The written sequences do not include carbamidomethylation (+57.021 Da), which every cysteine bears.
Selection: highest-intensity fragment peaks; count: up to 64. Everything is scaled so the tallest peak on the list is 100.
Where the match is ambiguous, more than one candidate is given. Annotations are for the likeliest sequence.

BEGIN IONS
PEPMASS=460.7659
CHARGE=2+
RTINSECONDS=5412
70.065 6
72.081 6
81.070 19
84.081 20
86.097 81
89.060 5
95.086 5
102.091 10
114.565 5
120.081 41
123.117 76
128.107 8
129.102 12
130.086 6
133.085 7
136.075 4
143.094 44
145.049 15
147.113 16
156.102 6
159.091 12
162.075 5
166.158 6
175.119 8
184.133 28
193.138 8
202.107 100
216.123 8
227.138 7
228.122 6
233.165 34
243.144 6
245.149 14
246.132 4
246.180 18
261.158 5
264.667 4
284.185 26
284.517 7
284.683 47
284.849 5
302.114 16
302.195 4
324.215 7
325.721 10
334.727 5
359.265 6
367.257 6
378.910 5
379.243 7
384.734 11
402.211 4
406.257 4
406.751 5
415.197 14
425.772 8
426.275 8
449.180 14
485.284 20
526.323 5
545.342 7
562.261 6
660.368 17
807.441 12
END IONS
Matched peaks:
  147.113 y1
  246.180 y2
  359.265 y3
  545.342 y4
  660.368 y5
  807.441 y6
  261.158 b2
  562.261 b4
  129.102 y1-18
  130.086 y1-17
  243.144 b2-18
  233.165 a2
  415.197 int. DWI
  449.180 int. FDW
  72.081 imm. V
  84.081 imm. K-17
  86.097 imm. L/I
  120.081 imm. F
  159.091 imm. W
Interpretation: LFDWIVK
ID confidence: secure
Calculated monoisotopic mass: 919.5167 Da
Precursor mass error: +0.6 ppm
Matched intensity: 35%
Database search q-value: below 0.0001
Residues the ladder does not order: none

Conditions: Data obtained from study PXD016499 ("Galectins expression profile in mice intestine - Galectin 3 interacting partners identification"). Sample species: Mus musculus. The digesting enzyme was trypsin. Fragmentation = HCD.